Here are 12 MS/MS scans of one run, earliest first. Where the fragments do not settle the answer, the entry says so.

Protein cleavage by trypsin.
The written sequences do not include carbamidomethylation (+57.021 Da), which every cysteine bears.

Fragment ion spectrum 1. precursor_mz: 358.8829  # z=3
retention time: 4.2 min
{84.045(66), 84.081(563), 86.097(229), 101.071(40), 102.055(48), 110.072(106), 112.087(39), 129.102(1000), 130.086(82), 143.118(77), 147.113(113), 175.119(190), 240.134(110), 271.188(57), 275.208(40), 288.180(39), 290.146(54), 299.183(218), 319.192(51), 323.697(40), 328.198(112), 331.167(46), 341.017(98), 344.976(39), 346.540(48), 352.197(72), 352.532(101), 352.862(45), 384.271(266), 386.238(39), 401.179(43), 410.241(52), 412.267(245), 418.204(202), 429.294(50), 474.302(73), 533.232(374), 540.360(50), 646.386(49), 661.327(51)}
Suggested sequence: EKGLATAQKK via the M+1 peak
Est. probability: 0.99
Alternatives: none
Peaks accounted for:
147.113 y1 +K
275.208 y2 +K
474.302 y4 +AQ
288.180 y5^2 +T
646.386 y6 +A
323.697 y6^2
129.102 y1-H2O
130.086 y1-NH3
386.238 y3-NH3
240.134 b2-H2O
410.241 b4-H2O
102.055 a1
84.045 immonium E-H2O
84.081 immonium K-NH3
86.097 immonium L/I
101.071 immonium Q

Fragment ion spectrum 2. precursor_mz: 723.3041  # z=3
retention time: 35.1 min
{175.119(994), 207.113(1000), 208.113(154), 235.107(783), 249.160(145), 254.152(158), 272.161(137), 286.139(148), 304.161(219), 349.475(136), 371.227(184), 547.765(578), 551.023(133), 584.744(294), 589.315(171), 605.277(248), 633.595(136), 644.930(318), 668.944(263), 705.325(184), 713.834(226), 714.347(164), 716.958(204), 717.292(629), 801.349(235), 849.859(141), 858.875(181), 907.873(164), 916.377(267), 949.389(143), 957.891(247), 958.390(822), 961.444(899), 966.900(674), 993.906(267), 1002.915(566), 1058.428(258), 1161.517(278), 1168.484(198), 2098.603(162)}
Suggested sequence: YATDDNYDDYRADREER via the M+1 peak
Est. probability: 0.99
Alternatives: none
Peaks accounted for:
175.119 y1 +R
304.161 y2 +E
547.765 y8^2
801.349 y12^2
916.377 y14^2 +DD
966.900 y15^2 +T
235.107 b2 +YA
849.859 y13-H2O^2
957.891 y15-H2O^2
958.390 y15-NH3^2
993.906 y16-NH3^2
207.113 a2
717.292 parent-NH3^3

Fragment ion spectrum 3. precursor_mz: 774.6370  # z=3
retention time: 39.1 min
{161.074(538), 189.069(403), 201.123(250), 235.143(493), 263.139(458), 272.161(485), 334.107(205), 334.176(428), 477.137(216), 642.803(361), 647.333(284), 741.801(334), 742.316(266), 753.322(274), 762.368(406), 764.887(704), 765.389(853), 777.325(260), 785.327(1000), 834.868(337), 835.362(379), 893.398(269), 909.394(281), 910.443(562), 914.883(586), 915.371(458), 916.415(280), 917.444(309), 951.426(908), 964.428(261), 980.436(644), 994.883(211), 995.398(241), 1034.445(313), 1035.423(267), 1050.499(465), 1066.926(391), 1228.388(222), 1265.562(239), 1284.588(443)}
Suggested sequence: GMGSCCVSGCGDIAM(+15.99)DEENKK via the M+1 peak
Est. probability: 0.99
Alternatives: none
Peaks accounted for:
647.333 y5
762.368 y6 +D
909.394 y7 +M(+15.99)
980.436 y8 +A
1265.562 y11 +GDI
741.801 y13^2 +GC
785.327 y14^2 +S
834.868 y15^2 +V
914.883 y16^2 +C
994.883 y17^2 +C
1066.926 y19^2 +GS
189.069 b2 +GM
1228.388 b12
161.074 a2
334.107 int AM(+15.99)D
835.362 y15^2 isotope

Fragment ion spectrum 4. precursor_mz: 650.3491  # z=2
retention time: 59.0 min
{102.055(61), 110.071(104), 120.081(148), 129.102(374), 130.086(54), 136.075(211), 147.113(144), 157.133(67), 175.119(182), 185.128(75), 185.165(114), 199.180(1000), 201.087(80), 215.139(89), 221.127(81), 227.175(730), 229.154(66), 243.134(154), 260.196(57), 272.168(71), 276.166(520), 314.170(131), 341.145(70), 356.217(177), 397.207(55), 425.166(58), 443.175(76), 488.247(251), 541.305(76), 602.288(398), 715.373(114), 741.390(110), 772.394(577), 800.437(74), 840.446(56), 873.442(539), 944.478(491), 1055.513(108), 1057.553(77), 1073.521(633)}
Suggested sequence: no peptide assigned

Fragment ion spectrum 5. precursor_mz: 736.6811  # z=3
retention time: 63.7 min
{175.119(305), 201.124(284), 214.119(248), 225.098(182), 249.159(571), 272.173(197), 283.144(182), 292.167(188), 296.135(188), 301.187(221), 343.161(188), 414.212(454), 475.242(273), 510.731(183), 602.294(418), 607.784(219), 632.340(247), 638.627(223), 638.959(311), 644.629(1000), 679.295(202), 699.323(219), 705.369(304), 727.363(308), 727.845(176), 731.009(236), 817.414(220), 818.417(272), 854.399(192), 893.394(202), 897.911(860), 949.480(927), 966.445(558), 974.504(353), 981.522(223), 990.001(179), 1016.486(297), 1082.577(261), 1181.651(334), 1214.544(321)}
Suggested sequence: LYHSEAFTVNFGDTEEAKK plus a sodium ion in place of a proton (+21.982 Da), site not determined
Est. probability: 0.40
Alternatives: none
Peaks accounted for:
727.363 y6
854.399 y15^2
897.911 y16^2 +S
966.445 y17^2 +H
644.629 y17^3
414.212 b3 +LYH
249.159 a2
731.009 parent-NH3^3

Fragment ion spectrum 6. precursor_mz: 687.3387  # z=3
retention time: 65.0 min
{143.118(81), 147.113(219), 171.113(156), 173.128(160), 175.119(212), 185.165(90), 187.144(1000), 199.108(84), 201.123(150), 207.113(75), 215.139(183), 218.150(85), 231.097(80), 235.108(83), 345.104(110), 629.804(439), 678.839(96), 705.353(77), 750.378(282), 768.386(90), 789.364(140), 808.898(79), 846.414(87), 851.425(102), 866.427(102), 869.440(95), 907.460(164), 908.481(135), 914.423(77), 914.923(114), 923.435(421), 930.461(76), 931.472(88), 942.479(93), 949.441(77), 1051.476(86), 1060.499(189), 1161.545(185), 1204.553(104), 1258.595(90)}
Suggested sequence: TIDNDLALTDHTP(+15.99)GFGSAAK
Est. probability: 0.35
Alternatives: none
Peaks accounted for:
147.113 y1 +K
218.150 y2 +A
750.378 y8
851.425 y9 +T
1204.553 y12 +TDH
808.898 y16^2
923.435 y18^2 +DN
215.139 b2 +TI
201.123 y2-NH3
914.423 y18-H2O^2
914.923 y18-NH3^2
187.144 a2
345.104 int DND

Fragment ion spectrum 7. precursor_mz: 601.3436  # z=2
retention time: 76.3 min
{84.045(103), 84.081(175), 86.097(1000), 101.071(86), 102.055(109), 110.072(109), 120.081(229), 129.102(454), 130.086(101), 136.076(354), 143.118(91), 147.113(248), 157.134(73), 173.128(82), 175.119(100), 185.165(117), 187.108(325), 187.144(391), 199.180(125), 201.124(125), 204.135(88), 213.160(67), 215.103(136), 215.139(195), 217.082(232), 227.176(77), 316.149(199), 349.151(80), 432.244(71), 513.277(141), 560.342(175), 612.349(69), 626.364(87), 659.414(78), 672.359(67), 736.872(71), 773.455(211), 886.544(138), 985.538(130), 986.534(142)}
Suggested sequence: no confident match

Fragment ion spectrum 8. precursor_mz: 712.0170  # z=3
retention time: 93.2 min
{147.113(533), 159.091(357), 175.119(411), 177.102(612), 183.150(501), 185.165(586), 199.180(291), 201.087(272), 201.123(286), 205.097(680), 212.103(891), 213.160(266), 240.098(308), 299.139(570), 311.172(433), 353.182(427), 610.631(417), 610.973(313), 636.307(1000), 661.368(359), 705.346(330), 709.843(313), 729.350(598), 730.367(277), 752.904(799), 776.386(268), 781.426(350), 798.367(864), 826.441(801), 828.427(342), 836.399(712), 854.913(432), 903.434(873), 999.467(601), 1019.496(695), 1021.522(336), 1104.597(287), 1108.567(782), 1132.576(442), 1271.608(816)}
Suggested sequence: YREIVWDGLYGTDESLSK via the M+3 peak
Est. probability: 0.90
Alternatives: none
Peaks accounted for:
147.113 y1 +K
836.399 y8
999.467 y9 +Y
661.368 b5
1019.496 b8 +WDG
1132.576 b9 +L
705.346 parent-NH3^3
159.091 immonium W

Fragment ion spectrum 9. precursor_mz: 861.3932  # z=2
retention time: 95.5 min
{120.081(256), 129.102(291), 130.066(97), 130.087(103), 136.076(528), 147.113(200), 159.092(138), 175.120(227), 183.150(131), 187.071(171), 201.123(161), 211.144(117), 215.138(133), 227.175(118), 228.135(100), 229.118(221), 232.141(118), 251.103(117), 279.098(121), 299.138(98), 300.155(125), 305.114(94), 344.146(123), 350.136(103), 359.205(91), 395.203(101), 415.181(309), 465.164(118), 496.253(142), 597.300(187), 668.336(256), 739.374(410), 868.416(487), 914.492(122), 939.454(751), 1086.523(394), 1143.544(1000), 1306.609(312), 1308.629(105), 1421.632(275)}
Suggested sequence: ADIDYGFAEADTTFGK via the M+1 peak
Est. probability: 0.99
Alternatives: none
Peaks accounted for:
147.113 y1 +K
668.336 y6
739.374 y7 +A
868.416 y8 +E
939.454 y9 +A
1086.523 y10 +F
1143.544 y11 +G
1306.609 y12 +Y
1421.632 y13 +D
187.071 b2 +AD
300.155 b3 +I
415.181 b4 +D
129.102 y1-H2O
130.087 y1-NH3
344.146 int DID
120.081 immonium F
136.076 immonium Y

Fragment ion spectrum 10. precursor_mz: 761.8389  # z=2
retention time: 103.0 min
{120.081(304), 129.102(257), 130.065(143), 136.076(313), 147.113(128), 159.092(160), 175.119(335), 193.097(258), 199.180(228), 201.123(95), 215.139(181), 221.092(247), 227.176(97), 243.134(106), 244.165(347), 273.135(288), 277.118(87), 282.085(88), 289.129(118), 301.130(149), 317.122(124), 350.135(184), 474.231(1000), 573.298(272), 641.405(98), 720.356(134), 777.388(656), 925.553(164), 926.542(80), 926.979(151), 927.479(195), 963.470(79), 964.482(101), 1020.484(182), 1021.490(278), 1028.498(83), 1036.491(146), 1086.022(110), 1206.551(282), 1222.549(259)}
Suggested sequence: NW(+15.99)GEGWGFVPSDR
Est. probability: 0.65
Alternatives: none
Peaks accounted for:
175.119 y1 +R
474.231 y4 +PSD
573.298 y5 +V
720.356 y6 +F
777.388 y7 +G
963.470 y8 +W
1020.484 y9 +G
1206.551 y11 +GE
317.122 b2 +NW(+15.99)
289.129 a2
301.130 int GWG
120.081 immonium F
159.092 immonium W

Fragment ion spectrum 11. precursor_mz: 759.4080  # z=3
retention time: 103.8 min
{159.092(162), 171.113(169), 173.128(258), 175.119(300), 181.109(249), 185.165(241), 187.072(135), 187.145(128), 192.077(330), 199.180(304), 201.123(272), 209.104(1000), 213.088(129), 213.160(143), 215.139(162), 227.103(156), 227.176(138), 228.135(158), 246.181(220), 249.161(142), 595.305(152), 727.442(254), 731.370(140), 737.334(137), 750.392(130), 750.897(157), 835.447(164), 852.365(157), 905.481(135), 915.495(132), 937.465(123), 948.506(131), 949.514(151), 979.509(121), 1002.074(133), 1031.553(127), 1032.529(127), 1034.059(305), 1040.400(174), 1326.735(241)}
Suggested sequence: AHPDWTIKPEIM(+15.99)IPLVGDVK via the M+1 peak
Est. probability: 0.65
Alternatives: none
Peaks accounted for:
246.181 y2 +VK
181.109 y3^2 +D
727.442 y7
1326.735 y12
1034.059 y18^2
209.104 b2 +AH
949.514 b17-NH3^2
159.092 immonium W

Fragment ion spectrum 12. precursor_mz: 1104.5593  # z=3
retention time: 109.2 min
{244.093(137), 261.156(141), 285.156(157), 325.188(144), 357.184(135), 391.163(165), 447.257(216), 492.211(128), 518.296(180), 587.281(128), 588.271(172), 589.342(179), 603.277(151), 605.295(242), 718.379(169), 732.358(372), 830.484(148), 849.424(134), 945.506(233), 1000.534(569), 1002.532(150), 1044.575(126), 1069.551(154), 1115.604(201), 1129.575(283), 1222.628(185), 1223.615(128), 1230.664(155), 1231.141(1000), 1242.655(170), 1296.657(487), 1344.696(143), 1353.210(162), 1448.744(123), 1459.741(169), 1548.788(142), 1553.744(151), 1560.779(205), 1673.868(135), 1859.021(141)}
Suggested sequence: VGQVTDYDKLTLDVFTN(+0.98)GTLEPDEAVSLAAK via the M+1 peak
Est. probability: 0.55
Alternatives: none
Peaks accounted for:
1000.534 y10
1129.575 y11 +E
1242.655 y12 +L
285.156 b3 +VGQ
1448.744 b13